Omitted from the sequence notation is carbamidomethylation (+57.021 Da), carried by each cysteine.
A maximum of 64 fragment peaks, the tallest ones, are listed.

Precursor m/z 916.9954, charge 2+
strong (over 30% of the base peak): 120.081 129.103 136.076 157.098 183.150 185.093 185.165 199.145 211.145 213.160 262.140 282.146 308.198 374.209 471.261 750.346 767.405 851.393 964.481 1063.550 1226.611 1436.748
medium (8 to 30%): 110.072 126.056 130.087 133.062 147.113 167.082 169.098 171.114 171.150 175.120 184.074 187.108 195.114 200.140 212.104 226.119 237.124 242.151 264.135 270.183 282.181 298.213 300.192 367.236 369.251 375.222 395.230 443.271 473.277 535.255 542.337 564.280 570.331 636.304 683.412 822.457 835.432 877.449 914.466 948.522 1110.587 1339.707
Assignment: LVSPPLYVLTNTCLDK (99%)
PTMs: only the fixed ones; Elemental formula: C83H137N19O25S; Share of listed intensity explained: 72%; Protein: Eukaryotic translation initiation factor 2 subunit alpha (NCU08277, Q7S8J0); Observed mass: 1831.976 Da; Order taken from the database: L1-V2, P5-L6
Labelled peaks: 147.113 y1, 262.140 y2, 375.222 y3, 535.255 y4, 636.304 y5, 750.346 y6, 851.393 y7, 964.481 y8, 1063.550 y9, 1226.611 y10, 1436.748 y12, 767.405 y13^2, 213.160 b2, 300.192 b3, 129.103 y1-18, 130.087 y1-17, 282.181 b3-18, 185.165 a2, 157.098 int SP-28, 167.082 int SP-18, 169.098 int VS-18, 183.150 int PL-28, 185.093 int SP, 187.108 int VS, 195.114 int PP, 211.145 int PL, 264.135 int SPP-18, 282.146 int SPP, 308.198 int PPL, 374.209 int PLY, 395.230 int SPPL, 471.261 int PPLY, 473.277 int PLYV, 570.331 int PPLYV, 683.412 int PPLYVL, 136.076 immonium Y

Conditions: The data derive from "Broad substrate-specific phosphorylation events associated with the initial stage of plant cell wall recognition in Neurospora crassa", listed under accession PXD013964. Origin (species): Neurospora crassa. The sample: strain: FGSC 2489; genotype: wild type; medium: Vogel's salts, pre-grown on 2% sucrose; treatment: D-xylose; dose: 2 mM; time: 2 minute. Proteins were subjected to digestion with trypsin. Spectra from Q Exactive.